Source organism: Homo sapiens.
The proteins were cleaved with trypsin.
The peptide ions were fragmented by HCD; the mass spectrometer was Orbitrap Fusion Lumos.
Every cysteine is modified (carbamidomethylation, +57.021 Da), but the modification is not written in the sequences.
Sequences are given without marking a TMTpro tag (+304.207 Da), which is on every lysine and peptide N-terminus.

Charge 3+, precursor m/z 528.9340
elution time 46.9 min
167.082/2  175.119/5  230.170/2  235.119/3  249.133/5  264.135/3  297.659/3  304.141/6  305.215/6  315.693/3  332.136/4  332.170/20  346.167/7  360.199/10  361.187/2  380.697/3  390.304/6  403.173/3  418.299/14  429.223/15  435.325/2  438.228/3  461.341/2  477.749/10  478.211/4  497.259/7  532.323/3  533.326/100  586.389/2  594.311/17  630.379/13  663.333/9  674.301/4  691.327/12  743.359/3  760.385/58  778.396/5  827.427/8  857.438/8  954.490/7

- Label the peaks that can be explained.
  175.119 (y1 +R) | 360.199 (y3 +AN) | 497.259 (y4 +H) | 249.133 (y4^2+) | 594.311 (y5 +P) | 297.659 (y5^2+) | 478.211 (y8^2+ +PPS[Phospho]) | 418.299 (b1 +L) | 533.326 (b2 +D) | 630.379 (b3 +P) | 663.333 (y6-H3PO4) | 332.170 (y6-H3PO4^2+) | 760.385 (y7-H3PO4) | 380.697 (y7-H3PO4^2+) | 857.438 (y8-H3PO4) | 429.223 (y8-H3PO4^2+) | 954.490 (y9-H3PO4) | 477.749 (y9-H3PO4^2+) | 390.304 (a1) | 235.119 (internal-PH) | 305.215 (intact tag)

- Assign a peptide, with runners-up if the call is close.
  LDPPPS[Phospho]PHANR
Assignment confidence: very strong

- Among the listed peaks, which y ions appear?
  y1, y3, y4, y5 and y8.

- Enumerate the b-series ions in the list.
  b1, b2 and b3.

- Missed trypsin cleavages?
  The peptide contains none.